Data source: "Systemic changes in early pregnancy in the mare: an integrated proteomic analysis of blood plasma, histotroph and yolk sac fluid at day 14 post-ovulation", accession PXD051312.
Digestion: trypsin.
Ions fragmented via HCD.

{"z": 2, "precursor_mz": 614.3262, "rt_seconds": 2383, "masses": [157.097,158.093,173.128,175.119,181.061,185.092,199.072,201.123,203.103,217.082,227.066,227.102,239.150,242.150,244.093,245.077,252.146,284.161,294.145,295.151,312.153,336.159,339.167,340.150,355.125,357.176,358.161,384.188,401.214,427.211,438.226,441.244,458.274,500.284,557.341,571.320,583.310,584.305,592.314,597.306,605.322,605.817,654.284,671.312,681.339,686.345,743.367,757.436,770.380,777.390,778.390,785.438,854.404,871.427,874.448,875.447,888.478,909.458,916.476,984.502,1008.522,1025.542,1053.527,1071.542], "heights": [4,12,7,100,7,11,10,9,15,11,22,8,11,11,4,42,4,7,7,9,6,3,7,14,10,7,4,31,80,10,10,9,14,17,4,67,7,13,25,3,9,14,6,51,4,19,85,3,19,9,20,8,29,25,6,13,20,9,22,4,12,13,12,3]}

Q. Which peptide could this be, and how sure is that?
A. TTVRVPMMHR (almost certain, 99%)

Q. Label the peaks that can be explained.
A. 158.093 y1-NH3 | 175.119 y1 | 185.092 b2-H2O | 203.103 b2 | 284.161 b3-H2O | 295.151 y2-NH3 | 336.159 y5^2 | 441.244 b4-NH3 | 458.274 b4 | 557.341 b5 | 605.322 prec-H2O^2 | 605.817 prec-NH3^2 | 654.284 y5-NH3 | 671.312 y5 | 757.436 a7 | 770.380 y6 | 785.438 b7 | 888.478 a8 | 909.458 y7-NH3 | 916.476 b8 | 1008.522 y8-NH3 | 1025.542 y8 | 1053.527 b9
Looks chimeric with: EDLQGDAVPER (2+), giving 245.077 b2 | 358.161 b3 | 401.214 y3 | 500.284 y4 | 571.320 y5 | 686.345 y6 | 743.367 y7 | 871.427 y8